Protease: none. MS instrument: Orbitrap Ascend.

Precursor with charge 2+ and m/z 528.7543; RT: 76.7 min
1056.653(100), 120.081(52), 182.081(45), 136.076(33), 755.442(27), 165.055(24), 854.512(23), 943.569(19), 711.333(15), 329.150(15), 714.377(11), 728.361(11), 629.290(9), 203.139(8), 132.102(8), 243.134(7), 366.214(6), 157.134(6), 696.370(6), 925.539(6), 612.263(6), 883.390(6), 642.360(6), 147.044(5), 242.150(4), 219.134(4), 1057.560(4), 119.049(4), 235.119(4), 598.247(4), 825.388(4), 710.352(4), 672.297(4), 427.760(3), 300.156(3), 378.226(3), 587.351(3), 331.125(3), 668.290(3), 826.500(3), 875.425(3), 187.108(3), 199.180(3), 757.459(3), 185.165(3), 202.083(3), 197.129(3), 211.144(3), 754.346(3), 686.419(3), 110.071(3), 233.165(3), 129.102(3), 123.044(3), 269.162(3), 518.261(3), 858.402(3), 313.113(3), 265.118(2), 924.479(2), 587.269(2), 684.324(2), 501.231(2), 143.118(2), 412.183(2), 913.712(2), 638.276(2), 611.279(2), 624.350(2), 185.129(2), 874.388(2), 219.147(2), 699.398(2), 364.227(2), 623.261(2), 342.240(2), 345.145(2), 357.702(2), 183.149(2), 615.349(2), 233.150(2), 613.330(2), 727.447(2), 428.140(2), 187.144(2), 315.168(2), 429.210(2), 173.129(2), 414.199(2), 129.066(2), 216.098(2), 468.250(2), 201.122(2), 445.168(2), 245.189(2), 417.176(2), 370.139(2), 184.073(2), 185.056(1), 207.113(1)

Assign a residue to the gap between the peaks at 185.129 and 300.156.
With a residue mass of 115.027, aspartate (D) matches the gap of 115.027.

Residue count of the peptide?
9 residues.

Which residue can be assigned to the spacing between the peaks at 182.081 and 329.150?
Difference 147.069, in line with phenylalanine (F) (residue mass 147.068).

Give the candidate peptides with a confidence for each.
ALDNSQVFY
Match confidence: 0.99

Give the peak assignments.
- 182.081: y1+
- 329.150: y2+
- 185.129: b2+
- 300.156: b3+
- 414.199: b4+
- 501.231: b5+
- 629.290: b6+
- 728.361: b7+
- 875.425: b8+
- 611.279: b6-H2O+
- 612.263: b6-NH3+
- 710.352: b7-H2O+
- 711.333: b7-NH3+
- 858.402: b8-NH3+
- 157.134: a2+
- 315.168: int. SQV
- 429.210: int. NSQV
- 445.168: int. DNSQ
- 120.081: imm F
- 136.076: imm Y

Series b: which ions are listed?
b2, b3, b4, b5, b6, b7 and b8.

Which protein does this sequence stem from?
Solute carrier organic anion transporter family member 2B1 (SLCO2B1, O94956), residues 528 to 536.